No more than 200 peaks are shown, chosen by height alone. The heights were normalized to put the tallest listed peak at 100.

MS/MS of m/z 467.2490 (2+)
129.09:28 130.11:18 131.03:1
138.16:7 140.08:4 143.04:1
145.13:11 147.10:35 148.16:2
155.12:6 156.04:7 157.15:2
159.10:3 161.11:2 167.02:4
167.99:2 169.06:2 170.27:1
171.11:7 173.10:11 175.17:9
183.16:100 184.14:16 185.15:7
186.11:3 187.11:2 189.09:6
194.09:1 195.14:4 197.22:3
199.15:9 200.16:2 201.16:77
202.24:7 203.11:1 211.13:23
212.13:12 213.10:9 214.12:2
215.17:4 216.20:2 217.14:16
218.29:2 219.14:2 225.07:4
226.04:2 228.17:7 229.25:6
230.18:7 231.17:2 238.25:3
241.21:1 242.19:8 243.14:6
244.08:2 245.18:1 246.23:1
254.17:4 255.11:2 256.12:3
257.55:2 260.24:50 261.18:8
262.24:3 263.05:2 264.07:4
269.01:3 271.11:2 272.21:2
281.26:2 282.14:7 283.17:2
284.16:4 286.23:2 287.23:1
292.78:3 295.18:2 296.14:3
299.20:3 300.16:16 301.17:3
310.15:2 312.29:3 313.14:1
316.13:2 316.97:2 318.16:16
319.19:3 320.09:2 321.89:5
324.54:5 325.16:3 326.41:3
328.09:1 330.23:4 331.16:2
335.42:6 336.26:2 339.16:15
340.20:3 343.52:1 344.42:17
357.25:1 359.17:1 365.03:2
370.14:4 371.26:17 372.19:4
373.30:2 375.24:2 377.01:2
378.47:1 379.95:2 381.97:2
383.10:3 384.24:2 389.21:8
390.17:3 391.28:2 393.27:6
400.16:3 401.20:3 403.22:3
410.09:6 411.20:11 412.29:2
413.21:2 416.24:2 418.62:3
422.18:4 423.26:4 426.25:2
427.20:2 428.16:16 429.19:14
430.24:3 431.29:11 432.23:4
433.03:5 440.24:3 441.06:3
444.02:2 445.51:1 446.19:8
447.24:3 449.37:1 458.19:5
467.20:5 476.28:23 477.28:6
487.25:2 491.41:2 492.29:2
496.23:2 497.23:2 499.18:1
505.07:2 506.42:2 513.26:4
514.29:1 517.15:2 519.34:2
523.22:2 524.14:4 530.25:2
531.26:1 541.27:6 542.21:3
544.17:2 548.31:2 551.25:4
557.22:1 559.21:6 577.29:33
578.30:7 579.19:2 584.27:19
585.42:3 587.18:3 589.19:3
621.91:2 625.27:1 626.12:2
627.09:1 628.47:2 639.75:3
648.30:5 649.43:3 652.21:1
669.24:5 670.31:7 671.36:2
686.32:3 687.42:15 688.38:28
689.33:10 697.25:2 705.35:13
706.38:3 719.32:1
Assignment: EVQTSELK
Posterior probability: 0.90
Next best: none in contention
Molecular formula: C39H68N10O16; Monoisotopic mass: 932.4815 Da; Share of listed intensity explained: 31%; Cleavages seen: 6 of 7
Explained peaks: 129.09: y1-H2O, 147.10: y1, 201.16: a2, 211.13: b2-H2O, 260.24: y2, 339.16: b3-H2O, 371.26: y3-H2O, 389.21: y3, 390.17: y3 iso1, 440.24: b4-H2O, 476.28: y4, 477.28: y4 iso1, 577.29: y5, 578.30: y5 iso1, 688.38: y6-NH3, 689.33: y6-NH3 iso1, 705.35: y6, 706.38: y6 iso1

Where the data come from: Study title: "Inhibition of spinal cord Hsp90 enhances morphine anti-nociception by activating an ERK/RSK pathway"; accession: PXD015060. Sample source (organism): Mus musculus. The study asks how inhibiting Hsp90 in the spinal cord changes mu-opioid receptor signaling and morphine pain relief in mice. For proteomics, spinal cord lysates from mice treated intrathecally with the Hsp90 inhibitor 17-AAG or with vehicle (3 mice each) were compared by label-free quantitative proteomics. Sample details: material: spinal cord lysate; extract: SDS-PAGE gel slice, in-gel trypsin digest. Measured on Orbitrap Fusion Lumos. Low-resolution MS/MS; allow 0.5 m/z on fragment masses.